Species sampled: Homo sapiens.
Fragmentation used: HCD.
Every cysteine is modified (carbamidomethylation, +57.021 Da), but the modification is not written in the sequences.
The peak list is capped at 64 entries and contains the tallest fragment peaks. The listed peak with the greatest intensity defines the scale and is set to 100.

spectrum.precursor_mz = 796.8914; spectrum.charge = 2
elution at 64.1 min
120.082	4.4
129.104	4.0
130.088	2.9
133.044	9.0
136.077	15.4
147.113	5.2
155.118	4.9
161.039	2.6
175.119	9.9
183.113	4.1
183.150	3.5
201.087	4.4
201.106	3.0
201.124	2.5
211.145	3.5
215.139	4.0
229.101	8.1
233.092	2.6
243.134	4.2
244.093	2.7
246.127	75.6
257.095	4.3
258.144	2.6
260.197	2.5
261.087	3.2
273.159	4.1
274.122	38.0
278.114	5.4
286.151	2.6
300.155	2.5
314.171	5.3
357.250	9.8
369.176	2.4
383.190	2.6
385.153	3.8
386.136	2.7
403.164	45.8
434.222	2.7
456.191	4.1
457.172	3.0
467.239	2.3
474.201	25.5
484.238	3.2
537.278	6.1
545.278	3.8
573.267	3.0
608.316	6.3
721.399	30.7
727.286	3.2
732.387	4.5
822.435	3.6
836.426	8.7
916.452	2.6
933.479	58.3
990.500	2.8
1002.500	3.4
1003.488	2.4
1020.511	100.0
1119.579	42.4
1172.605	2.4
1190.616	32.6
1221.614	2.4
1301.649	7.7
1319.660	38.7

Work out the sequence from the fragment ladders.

The uncharged mass of the precursor at m/z 796.8914 (2+) is 1591.768 Da.

Beginning at water plus a proton (19.018), read the y ions from the C-terminus:
y1 175.119: +156.101 = R
y? 537.278: +362.159 = a gap, left open
y? 608.316: +71.038 = A
y? 721.399: +113.083 = L/I
y? 836.426: +115.027 = D
y? 933.479: +97.053 = P
y? 1020.511: +87.032 = S
y? 1119.579: +99.068 = V
y? 1190.616: +71.037 = A
y? 1319.660: +129.044 = E
From the last y ion to the whole peptide (MH+): 273.12 = possibly C(+57.02) + L/I, or S + W

The b ladder begins at 1.007 (a proton) and is read from the N-terminus:
b2 274.122: +273.115 = possibly C(+57.02) + L/I, or S + W
b3 403.164: +129.042 = E
b4 474.201: +71.037 = A
b5 573.267: +99.066 = V

Sequence with mass gaps: {273.115}EAVSPDLA{362.159}R. Read L as L or I.

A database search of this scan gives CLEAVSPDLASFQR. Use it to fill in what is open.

273.115 Da is C[Carbamidomethyl]L, whose residues add up to 273.115.
362.159 Da is SFQ, whose residues add up to 362.159.
Whole peptide: calculated 1591.766 Da, measured 1591.768.

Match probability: 99%
Fragment ions: 175.119 is y1; 537.278 is y4; 608.316 is y5; 721.399 is y6; 836.426 is y7; 933.479 is y8; 467.239 is y8++; 1020.511 is y9; 1119.579 is y10; 1190.616 is y11; 1319.660 is y12; 274.122 is b2; 403.164 is b3; 474.201 is b4; 573.267 is b5; 286.151 is y2-NH3; 916.452 is y8-NH3; 1002.500 is y9-H2O; 1003.488 is y9-NH3; 1172.605 is y11-H2O; 1301.649 is y12-H2O; 385.153 is b3-H2O; 456.191 is b4-H2O; 133.044 is a1; 246.127 is a2; 545.278 is a5; 201.087 is EA internal; 215.139 is LE-CO internal; 243.134 is LE internal; 258.144 is AVS internal; 300.155 is EAV internal; 314.171 is LEA internal; 484.238 is PDLAS internal; 120.082 is immonium F